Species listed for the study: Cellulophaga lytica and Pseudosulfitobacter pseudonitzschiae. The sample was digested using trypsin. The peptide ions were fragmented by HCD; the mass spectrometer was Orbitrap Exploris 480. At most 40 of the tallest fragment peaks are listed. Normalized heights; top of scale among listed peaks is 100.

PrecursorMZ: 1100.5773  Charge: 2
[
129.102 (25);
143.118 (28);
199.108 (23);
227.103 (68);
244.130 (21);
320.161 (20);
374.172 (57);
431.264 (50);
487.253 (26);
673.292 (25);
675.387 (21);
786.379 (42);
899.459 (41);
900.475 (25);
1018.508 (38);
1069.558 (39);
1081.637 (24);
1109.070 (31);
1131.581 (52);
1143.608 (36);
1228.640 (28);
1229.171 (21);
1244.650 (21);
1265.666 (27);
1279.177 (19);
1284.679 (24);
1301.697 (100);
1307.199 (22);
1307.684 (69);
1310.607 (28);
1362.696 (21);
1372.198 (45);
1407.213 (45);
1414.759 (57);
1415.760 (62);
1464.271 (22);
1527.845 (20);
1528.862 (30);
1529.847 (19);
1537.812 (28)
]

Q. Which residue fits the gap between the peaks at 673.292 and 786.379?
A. The spacing of 113.087 matches leucine or isoleucine (L/I), whose residue mass is 113.084.

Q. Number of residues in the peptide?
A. 19 amino acid residues.

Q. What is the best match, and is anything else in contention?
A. DKNWEIIGILNNDMIGNIK (firm, 99%)

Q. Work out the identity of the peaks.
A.
  431.264 y4+
  675.387 y6+
  1018.508 y9+
  1131.581 y10+
  1244.650 y11+
  1301.697 y12+
  1414.759 y13+
  1527.845 y14+
  244.130 b2+
  673.292 b5+
  786.379 b6+
  899.459 b7+
  1069.558 b9+
  129.102 y1-H2O+
  1284.679 y12-NH3+
  227.103 b2-NH3+
  1415.760 y13+ 13C

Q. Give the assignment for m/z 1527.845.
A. m/z 1527.845 = y14+; the last 14 residues (IIGILNNDMIGNIK), charge 1+.

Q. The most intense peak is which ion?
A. The ion y12+ accounts for m/z 1301.697: the last 12 residues (GILNNDMIGNIK), charge 1+.